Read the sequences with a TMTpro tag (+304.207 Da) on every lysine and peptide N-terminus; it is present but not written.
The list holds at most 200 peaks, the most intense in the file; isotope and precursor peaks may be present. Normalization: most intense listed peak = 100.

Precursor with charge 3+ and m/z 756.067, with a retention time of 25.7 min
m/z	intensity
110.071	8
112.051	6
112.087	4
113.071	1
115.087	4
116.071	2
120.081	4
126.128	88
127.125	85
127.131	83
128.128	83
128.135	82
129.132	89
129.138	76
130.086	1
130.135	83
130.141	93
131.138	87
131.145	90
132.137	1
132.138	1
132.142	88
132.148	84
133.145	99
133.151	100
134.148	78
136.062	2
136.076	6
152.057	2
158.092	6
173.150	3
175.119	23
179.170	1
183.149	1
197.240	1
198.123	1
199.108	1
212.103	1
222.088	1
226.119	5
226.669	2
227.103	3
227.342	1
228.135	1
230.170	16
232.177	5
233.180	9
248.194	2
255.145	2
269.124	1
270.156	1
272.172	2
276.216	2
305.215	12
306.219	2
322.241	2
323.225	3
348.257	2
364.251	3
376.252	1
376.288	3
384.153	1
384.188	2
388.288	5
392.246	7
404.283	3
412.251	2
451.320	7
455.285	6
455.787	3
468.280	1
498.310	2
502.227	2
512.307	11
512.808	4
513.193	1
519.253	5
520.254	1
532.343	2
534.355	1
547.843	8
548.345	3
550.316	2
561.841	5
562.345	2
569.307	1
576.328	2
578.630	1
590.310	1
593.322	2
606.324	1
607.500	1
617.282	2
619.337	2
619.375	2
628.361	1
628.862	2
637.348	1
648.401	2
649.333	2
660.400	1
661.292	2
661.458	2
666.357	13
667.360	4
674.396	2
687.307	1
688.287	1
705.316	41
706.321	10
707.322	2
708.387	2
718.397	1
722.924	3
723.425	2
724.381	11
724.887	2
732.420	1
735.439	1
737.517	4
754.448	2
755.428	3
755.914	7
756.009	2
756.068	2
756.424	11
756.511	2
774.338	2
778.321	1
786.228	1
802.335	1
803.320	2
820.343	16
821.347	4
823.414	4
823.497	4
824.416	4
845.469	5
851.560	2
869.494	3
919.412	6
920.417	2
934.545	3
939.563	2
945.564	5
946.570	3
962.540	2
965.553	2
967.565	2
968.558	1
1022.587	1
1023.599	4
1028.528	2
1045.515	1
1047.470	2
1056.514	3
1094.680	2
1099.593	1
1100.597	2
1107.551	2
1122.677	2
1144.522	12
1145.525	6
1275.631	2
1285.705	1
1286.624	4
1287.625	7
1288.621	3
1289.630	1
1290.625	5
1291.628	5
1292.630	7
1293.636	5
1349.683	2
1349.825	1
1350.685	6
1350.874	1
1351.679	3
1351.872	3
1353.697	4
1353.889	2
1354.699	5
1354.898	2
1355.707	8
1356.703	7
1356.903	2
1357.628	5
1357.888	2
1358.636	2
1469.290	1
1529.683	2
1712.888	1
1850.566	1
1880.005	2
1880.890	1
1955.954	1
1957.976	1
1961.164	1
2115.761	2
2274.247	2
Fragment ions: 175.12 y1 +R, 519.25 y4 +NTE, 705.32 y6 +GE, 820.34 y7 +N(deam), 919.41 y8 +V, 1047.47 y9 +Q, 1144.52 y10 +P, 1357.63 y12 +NV, 1529.68 y14 +GD, 737.52 b1 +K, 455.29 b3^2+ +GD, 1023.60 b4 +N, 512.31 b4^2+, 1122.68 b5 +V, 561.84 b5^2+, 674.40 b7^2+ +PQ, 158.09 y1-NH3, 502.23 y4-NH3, 687.31 y6-H2O, 688.29 y6-NH3, 802.34 y7-H2O, 803.32 y7-NH3, 1094.68 a5, 756.07 precursor^3+, 112.09 immonium R-NH3, 305.22 whole tag, 126.13 tag reporter, 127.13 tag reporter, 127.13 tag reporter, 128.13 tag reporter, 128.14 tag reporter, 129.13 tag reporter, 129.14 tag reporter, 130.14 tag reporter, 130.14 tag reporter, 131.14 tag reporter, 131.15 tag reporter, 132.14 tag reporter, 132.14 tag reporter, 132.14 tag reporter, 132.15 tag reporter, 133.15 tag reporter, 133.15 tag reporter, 134.15 tag reporter, 306.22 whole tag isotope, 455.79 b3^2+ isotope, 512.81 b4^2+ isotope, 520.25 y4 isotope, 562.35 b5^2+ isotope, 706.32 y6 isotope, 707.32 y6 2nd isotope, 821.35 y7 isotope, 920.42 y8 isotope, 1145.53 y10 isotope, 1358.64 y12 isotope
Sequence: KGDNVPQVN(deam)GENTER
Confidence: very strong, 99%
Elemental formula: C82[13C]14H158N24[15N]4O34 | Calculated mass: 2265.1846 Da | Cleavages seen: 10 of 14 | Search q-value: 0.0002 | From protein: SR-related and CTD-associated factor 8 (SCAF8, Q9UPN6) | Location: 1207-1221 | Species: Homo sapiens | Observed mass: 2265.179 Da | Residues whose order the peaks leave open: G2-D3, G10-E11, N12-E14

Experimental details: Taxonomy: Homo sapiens. Experimental condition: strain: LNCaP; material: nuclear lysate. The protein sample was treated with trypsin for digestion. The instrument was Orbitrap Exploris 480, and the fragmentation method was HCD.